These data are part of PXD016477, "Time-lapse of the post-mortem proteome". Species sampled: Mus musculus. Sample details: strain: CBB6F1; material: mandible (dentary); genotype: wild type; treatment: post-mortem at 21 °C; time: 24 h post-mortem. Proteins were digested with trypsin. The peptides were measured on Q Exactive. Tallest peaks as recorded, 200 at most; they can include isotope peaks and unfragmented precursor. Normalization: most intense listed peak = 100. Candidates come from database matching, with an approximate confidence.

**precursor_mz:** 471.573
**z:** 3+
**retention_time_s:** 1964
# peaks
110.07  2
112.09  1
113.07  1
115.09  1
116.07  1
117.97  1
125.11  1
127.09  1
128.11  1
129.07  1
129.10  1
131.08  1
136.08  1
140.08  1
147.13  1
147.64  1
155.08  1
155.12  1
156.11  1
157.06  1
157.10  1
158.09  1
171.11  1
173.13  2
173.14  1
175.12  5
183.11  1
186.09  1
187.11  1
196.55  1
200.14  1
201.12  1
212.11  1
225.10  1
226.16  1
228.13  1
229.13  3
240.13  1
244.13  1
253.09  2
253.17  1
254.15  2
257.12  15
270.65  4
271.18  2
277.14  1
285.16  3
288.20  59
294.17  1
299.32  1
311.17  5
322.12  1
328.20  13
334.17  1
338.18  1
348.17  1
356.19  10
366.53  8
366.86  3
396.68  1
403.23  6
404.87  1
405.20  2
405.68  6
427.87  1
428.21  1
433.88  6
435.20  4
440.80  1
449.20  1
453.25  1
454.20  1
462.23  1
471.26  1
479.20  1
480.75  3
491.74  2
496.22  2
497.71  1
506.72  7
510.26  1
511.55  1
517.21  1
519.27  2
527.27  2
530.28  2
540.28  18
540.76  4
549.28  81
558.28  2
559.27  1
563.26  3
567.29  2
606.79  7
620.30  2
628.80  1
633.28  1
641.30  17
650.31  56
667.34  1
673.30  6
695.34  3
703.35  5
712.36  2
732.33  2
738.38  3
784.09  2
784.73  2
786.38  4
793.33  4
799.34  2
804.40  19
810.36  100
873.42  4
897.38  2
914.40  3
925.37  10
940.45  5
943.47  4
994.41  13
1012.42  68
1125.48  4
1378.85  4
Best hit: LSDHRTYHDLR
Confidence in the match: very high
Modifications: none | Theoretical neutral mass: 1411.6957 Da | Cleavages seen: 10 of 10 | Source protein: Alpha-2-HS-glycoprotein (Ahsg, P29699) | Location: 291-301 | Species: Mus musculus | Measured neutral mass: 1411.697 Da | Cleavage: one end was not made by the enzyme
Annotated peaks: H immonium at 110.07, R-NH3 immonium at 112.09, Y immonium at 136.08, y1-NH3 at 158.09, a2 at 173.13, y1 at 175.12, b2-H2O at 183.11, b2 at 201.12, int. DH-CO at 225.10, int. DH at 253.09, y4++ at 270.65, y2-NH3 at 271.18, y2 at 288.20, int. HR at 294.17, y8+++ at 366.53, y8+++ 13C at 366.86, y3 at 403.23, y9+++ at 404.87, y9+++ 13C at 405.20, y10+++ at 433.88, y7++ at 480.75, int. SDHR at 496.22, int. TYHD at 517.21, y8++ at 549.28, int. HRTY at 558.28, b9++ at 563.26, y9++ at 606.79, y10-H2O++ at 641.30, y10++ at 650.31, y5 at 703.35, y6-H2O at 786.38, y6 at 804.40, b7 at 873.42, y7-NH3 at 943.47